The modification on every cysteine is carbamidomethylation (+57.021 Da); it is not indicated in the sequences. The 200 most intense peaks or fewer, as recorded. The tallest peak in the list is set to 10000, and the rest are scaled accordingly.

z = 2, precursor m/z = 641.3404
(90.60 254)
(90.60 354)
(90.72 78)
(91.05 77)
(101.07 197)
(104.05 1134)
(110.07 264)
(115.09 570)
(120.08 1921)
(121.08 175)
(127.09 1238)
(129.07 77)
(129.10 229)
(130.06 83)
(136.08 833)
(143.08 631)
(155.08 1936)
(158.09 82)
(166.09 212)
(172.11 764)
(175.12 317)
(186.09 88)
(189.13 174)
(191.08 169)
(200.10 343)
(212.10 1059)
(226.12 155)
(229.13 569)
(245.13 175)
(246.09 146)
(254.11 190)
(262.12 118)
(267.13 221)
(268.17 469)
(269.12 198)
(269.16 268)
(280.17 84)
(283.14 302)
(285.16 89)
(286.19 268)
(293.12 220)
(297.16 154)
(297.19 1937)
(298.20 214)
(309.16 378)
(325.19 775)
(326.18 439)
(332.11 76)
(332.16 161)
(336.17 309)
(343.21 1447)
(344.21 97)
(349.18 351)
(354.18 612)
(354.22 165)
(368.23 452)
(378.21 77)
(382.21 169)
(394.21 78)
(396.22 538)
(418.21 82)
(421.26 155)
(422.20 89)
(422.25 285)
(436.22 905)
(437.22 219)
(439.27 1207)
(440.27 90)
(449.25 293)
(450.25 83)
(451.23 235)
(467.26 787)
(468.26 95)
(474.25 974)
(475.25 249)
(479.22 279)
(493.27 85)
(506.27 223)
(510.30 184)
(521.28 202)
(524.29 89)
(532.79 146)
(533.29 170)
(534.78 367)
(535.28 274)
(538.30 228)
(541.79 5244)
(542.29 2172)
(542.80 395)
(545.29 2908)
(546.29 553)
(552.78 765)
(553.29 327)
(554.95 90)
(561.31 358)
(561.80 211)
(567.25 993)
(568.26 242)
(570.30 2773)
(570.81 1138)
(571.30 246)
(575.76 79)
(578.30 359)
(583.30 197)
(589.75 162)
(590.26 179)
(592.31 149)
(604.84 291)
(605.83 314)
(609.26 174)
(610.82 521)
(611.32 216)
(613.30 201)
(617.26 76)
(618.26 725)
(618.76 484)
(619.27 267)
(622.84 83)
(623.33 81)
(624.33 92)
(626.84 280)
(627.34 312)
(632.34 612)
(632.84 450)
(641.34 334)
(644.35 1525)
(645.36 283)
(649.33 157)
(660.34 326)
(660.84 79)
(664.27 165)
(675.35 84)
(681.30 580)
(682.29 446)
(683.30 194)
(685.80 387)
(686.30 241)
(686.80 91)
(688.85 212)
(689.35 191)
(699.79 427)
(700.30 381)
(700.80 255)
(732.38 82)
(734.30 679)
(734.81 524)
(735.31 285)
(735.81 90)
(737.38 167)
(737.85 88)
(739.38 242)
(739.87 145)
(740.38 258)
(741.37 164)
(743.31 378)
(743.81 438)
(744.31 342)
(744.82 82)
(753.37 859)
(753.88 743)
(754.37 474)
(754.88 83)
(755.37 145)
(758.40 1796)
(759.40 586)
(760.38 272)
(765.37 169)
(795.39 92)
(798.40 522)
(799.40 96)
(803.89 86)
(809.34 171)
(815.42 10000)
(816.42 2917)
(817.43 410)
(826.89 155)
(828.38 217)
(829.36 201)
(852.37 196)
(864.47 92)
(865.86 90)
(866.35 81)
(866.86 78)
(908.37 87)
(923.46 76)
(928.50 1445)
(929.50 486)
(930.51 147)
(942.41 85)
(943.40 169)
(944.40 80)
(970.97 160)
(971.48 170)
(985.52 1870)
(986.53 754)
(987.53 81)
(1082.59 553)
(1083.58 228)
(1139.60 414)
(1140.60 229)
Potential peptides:
1) AAGPGLGNVAMGPR[Methyl] (0.99)
Modifications: methylation on R14 | Explained intensity: 61% | Protein match: AT-rich interactive domain-containing protein 1A (ARID1A, O14497) | Position in protein: 1263-1276
Fragment ions:
101.07  int. AG-CO
104.05  immonium M
115.09  a2
127.09  int. GP-CO
129.07  int. AG
143.08  b2
155.08  int. GP
172.11  a3
189.13  y1
200.10  b3
212.10  int. GPG
226.12  int. AGP
268.17  int. PGL
269.16  y2-NH3
283.14  int. AGPG
285.16  int. LGN
286.19  y2
297.16  b4
325.19  int. GPGL
326.18  y3-NH3
336.17  b5-H2O
343.21  y3
344.21  y3 13C
354.18  b5
439.27  a6
440.27  a6 13C
449.25  b6-H2O
450.25  b6-H2O 13C
467.26  b6
468.26  b6 13C
474.25  y4
475.25  y4 13C
493.27  y10++
506.27  b7-H2O
524.29  b7
538.30  int. PGLGNV
541.79  y11++
542.29  y11++ 13C
542.80  y11++ 13C2
545.29  y5
546.29  y5 13C
570.30  y12++
570.81  y12++ 13C
571.30  y12++ 13C2
632.34  precursor-H2O++
632.84  precursor-H2O++ 13C
641.34  precursor++
644.35  y6
645.36  y6 13C
758.40  y7
759.40  y7 13C
798.40  y8-NH3
799.40  y8-NH3 13C
815.42  y8
816.42  y8 13C
817.43  y8 13C2
928.50  y9
929.50  y9 13C
930.51  y9 13C2
985.52  y10
986.53  y10 13C
987.53  y10 13C2
1139.60  y12
1140.60  y12 13C

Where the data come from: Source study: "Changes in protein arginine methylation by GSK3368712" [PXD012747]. Sample source (organism): Homo sapiens. The digest was prepared with trypsin. Fragmentation = HCD.